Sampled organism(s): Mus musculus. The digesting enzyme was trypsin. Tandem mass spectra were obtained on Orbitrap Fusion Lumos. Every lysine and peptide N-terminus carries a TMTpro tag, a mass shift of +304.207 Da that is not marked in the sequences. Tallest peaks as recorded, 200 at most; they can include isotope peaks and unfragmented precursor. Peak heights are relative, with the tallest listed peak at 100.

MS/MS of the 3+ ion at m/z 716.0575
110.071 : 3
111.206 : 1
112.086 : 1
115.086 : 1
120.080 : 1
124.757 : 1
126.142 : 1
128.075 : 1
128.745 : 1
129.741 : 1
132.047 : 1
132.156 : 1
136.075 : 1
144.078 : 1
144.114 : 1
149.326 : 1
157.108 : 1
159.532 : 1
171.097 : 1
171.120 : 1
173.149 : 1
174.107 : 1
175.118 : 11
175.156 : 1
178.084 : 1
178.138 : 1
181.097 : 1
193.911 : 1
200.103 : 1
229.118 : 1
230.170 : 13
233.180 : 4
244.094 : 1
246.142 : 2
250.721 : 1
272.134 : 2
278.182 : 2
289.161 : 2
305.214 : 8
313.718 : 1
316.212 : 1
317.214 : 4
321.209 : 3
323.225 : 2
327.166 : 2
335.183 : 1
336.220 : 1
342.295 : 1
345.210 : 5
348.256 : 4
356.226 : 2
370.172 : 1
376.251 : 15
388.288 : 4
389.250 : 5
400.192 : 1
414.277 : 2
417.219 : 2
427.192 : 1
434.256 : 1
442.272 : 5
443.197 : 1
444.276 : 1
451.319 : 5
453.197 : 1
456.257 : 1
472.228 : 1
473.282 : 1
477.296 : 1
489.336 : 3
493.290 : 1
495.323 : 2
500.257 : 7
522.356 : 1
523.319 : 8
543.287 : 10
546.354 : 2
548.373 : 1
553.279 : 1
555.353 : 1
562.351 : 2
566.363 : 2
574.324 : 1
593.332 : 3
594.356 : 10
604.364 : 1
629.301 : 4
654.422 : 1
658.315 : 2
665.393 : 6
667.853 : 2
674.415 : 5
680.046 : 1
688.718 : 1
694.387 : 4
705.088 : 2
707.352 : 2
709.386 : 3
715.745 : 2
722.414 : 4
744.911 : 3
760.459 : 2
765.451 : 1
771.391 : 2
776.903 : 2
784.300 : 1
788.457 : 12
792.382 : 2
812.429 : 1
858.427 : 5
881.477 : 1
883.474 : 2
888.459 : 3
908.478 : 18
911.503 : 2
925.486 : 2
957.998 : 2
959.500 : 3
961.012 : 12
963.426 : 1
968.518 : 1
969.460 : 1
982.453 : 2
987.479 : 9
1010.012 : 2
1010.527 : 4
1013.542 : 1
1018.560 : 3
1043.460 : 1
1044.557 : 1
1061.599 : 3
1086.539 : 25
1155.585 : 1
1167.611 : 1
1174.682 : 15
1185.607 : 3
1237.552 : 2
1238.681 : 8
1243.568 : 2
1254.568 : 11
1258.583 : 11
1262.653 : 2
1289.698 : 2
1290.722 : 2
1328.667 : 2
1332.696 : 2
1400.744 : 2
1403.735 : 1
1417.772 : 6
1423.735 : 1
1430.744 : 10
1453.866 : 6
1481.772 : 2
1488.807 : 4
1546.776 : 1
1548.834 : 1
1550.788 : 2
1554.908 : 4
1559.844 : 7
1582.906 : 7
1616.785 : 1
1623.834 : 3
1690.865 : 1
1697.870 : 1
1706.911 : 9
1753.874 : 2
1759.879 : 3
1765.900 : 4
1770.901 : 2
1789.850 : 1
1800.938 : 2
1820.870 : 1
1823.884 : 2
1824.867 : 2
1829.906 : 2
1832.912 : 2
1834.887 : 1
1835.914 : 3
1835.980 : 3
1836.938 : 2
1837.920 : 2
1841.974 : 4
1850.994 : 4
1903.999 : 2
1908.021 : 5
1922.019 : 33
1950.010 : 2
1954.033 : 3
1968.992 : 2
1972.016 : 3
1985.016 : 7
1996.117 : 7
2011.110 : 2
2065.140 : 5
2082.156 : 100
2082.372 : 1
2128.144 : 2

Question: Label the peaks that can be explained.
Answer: y1 = 175.118; y2 = 289.161; y3 = 417.219; y7 = 1238.681; y10 = 1481.772; y11^2 = 776.903; y12 = 1623.834; y12^2 = 812.429; y13 = 1770.901; b1 = 376.251; b2 = 523.319; b3 = 594.356; b4 = 665.393; b5 = 722.414; b7 = 908.478; b9 = 1453.866; b10 = 1582.906; y1-H2O = 157.108; y2-NH3 = 272.134; y3-NH3 = 400.192; y4-CH4SO = 500.257; y5-CH4SO = 629.301; y6-CH4SO = 1061.599; y7-CH4SO = 1174.682; y10-CH4SO = 1417.772; y11-CH4SO = 1488.807; y11-CH4SO^2 = 744.911; y12-CH4SO = 1559.844; y13-CH4SO = 1706.911; y13-NH3 = 1753.874; b13-H2O = 1954.033; a1 = 348.256; a2 = 495.323; a3 = 566.363; a10 = 1554.908; internal AAG = 200.103; internal GAD = 244.094; internal KEM(ox) = 709.386; imm(R-NH3) = 112.086; imm(F) = 120.080; cleaved tag = 305.214

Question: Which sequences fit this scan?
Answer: AFAAGADIKEM(ox)QNR (confidence 99%)